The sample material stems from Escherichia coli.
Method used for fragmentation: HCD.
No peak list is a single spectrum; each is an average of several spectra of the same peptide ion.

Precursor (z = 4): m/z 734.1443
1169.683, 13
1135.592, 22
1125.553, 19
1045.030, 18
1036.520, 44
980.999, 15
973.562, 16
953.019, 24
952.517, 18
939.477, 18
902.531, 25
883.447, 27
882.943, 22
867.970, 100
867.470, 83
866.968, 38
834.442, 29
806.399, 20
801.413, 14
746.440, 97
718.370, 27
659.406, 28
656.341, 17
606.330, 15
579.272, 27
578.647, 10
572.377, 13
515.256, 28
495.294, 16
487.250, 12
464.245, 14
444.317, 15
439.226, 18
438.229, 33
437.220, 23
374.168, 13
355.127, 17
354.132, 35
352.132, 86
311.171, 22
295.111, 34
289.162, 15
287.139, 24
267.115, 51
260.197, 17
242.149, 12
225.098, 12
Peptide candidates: {"LINHQLDMAVIYEHSPVAGVSSQALLK": "very high"}
PTMs: none
Molecular formula: C131H213N35O39S
Matched intensity: 35%
Backbone bonds with an ion: 13 of 26
From protein: Nitrogen assimilation regulatory protein nac (nac, Q47005)
Residues: 137-163
What each peak is: y2 +LK at 260.197; y4 +AL at 444.317; y5 +Q at 572.377; y6 +S at 659.406; y7 +S at 746.440; y9 +GV at 902.531; y10 +A at 973.562; y12 +PV at 1169.683; b5 at 606.330; b7 +LD at 834.442; b9 +MA at 1036.520; b10 +V at 1135.592; b15++ at 882.943; b17++ +PV at 980.999; b19++ +AG at 1045.030; SQA internal at 287.139; SSQA internal at 374.168; b15++ iso1 at 883.447